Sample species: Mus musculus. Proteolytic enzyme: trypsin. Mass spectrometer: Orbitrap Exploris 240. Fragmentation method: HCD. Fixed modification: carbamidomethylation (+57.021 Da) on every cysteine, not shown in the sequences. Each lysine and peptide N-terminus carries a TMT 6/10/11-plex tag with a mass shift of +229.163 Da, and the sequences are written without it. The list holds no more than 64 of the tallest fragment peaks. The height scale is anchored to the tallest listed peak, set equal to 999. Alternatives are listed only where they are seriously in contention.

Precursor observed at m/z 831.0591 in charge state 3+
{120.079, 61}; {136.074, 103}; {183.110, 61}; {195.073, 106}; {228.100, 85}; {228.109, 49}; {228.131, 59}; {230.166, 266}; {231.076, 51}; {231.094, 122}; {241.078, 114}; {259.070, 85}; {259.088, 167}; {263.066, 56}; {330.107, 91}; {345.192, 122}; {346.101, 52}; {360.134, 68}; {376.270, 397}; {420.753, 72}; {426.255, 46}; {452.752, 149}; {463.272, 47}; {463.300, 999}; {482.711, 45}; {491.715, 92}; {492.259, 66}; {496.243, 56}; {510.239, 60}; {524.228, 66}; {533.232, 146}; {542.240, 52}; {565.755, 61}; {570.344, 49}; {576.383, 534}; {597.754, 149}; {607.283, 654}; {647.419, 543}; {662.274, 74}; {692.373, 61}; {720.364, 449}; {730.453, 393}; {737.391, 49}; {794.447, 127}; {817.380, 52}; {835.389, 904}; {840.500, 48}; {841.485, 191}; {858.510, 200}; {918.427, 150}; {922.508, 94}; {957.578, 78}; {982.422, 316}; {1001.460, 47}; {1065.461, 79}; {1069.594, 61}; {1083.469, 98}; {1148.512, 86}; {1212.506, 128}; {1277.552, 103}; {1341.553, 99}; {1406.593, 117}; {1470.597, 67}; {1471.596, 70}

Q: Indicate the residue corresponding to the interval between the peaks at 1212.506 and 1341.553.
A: Here the gap is 129.047, a match for glutamate (E) with its residue mass of 129.043.

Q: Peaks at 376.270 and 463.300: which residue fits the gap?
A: The gap comes to 87.030. The residue that fits is serine (S), residue mass 87.032.

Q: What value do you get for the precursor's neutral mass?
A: Neutral mass = 3 × (m/z − 1.00728) = 2490.155 Da.

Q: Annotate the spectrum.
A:
- 376.270: y1 +K
- 463.300: y2 +S
- 576.383: y3 +L
- 647.419: y4 +A
- 794.447: y5 +M[Oxidation]
- 922.508: y6 +Q
- 345.192: b1 +D
- 492.259: b2 +F
- 607.283: b3 +D
- 720.364: b4 +L
- 835.389: b5 +D
- 982.422: b6 +M[Oxidation]
- 1083.469: b7 +T
- 1212.506: b8 +E
- 1341.553: b9 +E
- 1470.597: b10 +E
- 730.453: y5-CH4SO
- 858.510: y6-CH4SO
- 452.752: y6-H2O^2
- 957.578: y7-CH4SO
- 817.380: b5-H2O
- 918.427: b6-CH4SO
- 1065.461: b7-H2O
- 1148.512: b8-CH4SO
- 1277.552: b9-CH4SO
- 1406.593: b10-CH4SO
- 692.373: a4
- 228.131: VQ internal
- 231.094: TE internal
- 241.078: EE-H2O internal
- 259.088: EE internal
- 263.066: DM[Oxidation] internal
- 360.134: TEE internal
- 120.079: imm(F)
- 230.166: intact tag
- 1471.596: b10 iso1

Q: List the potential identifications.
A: DFDLDM[Oxidation]TEEEVQM[Oxidation]ALSK [0.99]

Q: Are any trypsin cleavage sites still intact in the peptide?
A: Zero.

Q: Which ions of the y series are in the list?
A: y1, y2, y3, y4, y5 and y6.

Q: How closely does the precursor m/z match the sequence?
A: Error -14.3 ppm vs. calculated m/z 831.0710.

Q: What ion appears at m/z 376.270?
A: Ion y1 is the peak at m/z 376.270: the last residue (K), charge 1+.